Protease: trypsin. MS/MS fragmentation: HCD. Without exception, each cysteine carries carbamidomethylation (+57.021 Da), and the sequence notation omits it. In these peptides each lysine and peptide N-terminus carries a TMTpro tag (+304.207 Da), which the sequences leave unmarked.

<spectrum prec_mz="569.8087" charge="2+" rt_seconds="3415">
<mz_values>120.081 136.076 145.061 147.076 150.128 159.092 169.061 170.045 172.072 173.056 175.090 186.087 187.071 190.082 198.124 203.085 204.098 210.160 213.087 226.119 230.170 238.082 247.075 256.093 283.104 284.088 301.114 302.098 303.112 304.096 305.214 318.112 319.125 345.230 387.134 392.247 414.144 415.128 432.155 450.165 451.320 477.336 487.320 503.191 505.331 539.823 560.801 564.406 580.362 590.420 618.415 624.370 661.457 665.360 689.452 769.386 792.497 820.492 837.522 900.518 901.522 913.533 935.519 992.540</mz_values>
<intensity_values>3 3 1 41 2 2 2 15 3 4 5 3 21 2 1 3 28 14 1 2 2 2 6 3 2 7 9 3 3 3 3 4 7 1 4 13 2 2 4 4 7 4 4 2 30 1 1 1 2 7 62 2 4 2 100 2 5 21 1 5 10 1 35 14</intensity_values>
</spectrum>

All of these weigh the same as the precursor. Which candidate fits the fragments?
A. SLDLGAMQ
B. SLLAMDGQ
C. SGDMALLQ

The answer is SLLAMDGQ, option B. Matched b and y fragment ions: 4 for A, 11 for B and 3 for C.

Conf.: secure, 99%
What each peak is: y1 at 147.076; y2 at 204.098; y3 at 319.125; y4 at 450.165; b1 at 392.247; b2 at 505.331; b3 at 618.415; b4 at 689.452; b5 at 820.492; b6 at 935.519; b7 at 992.540; y2-H2O at 186.087; y2-NH3 at 187.071; y3-H2O at 301.114; y3-NH3 at 302.098; y4-H2O at 432.155; y5-H2O at 503.191; b2-H2O at 487.320; a2 at 477.336; a3 at 590.420; a4 at 661.457; a5 at 792.497; precursor-H2O++ at 560.801; int(DG-CO) at 145.061; int(DG) at 173.056; int(AM-CO) at 175.090; int(AM) at 203.085; int(MD) at 247.075; int(MDG) at 304.096; int(AMD) at 318.112; intact tag at 305.214